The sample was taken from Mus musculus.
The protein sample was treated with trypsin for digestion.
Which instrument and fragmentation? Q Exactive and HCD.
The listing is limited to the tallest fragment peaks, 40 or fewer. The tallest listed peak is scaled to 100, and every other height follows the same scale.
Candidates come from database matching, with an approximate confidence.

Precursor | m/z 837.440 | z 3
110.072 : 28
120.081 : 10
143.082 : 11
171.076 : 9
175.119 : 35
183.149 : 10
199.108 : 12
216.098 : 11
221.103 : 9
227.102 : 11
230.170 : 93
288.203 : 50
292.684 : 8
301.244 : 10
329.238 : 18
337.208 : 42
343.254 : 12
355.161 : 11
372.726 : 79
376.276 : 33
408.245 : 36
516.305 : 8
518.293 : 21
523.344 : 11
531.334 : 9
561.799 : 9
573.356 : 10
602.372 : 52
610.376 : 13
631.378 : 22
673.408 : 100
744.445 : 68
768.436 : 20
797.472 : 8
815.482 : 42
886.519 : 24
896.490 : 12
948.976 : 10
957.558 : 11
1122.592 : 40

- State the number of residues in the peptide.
  Peptide length = 22 residues.

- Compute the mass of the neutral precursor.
  The expression (m/z − 1.00728) × 3 evaluates to 2509.298 Da.

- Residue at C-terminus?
  Arginine, R.

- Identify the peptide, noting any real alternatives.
  [+229.1629]-VTTAAAAAATSQDPEQHLTELR
P(correct): 99%
Could also be: n/a

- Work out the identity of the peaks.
  y1	175.119
y2	288.203
y4	518.293
y5	631.378
y6	768.436
y7	896.490
y9	1122.592
y9++	561.799
b1	329.238
b3	531.334
b4	602.372
b5	673.408
b6	744.445
b7	815.482
b8	886.519
b9	957.558
b7-H2O	797.472
a1	301.244
internal AA	143.082
internal PE-CO	199.108
internal SQ	216.098
internal PE	227.102
internal PEQ	355.161
H immonium	110.072
whole tag	230.170